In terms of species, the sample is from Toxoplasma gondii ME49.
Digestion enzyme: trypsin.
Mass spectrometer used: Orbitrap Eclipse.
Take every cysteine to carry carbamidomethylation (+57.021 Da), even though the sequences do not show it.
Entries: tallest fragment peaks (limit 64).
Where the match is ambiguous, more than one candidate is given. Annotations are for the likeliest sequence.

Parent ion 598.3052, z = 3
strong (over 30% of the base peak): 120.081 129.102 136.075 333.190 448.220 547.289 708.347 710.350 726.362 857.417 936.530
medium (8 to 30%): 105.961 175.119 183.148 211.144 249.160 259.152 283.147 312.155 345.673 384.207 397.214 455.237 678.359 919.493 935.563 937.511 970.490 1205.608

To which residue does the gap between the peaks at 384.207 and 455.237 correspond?
They sit 71.030 apart, and that matches alanine (A) (residue mass 71.037).

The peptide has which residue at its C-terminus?
Arginine, written R.

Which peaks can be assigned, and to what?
{"175.119": "y1 +R", "333.190": "y3 +GT", "448.220": "y4 +D", "547.289": "y5 +V", "710.350": "y6 +Y", "857.417": "y7 +F", "970.490": "y8 +L", "384.207": "b3 +VHF", "455.237": "b4 +A", "726.362": "b7 +PSS", "708.347": "b7-H2O", "183.148": "internal-PL-CO", "211.144": "internal-PL", "120.081": "imm. F", "136.075": "imm. Y"}

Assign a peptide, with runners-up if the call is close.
{"VHFAPSSPLFYVDGTR": "99%"}

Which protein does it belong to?
Transmembrane protein (TGME49_264740, S8GH62), residues 647 to 662.

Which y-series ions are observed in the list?
y1, y3, y4, y5, y6, y7 and y8.

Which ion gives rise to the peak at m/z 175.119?
The signal at m/z 175.119 corresponds to y1, namely the last residue (R), charge 1+.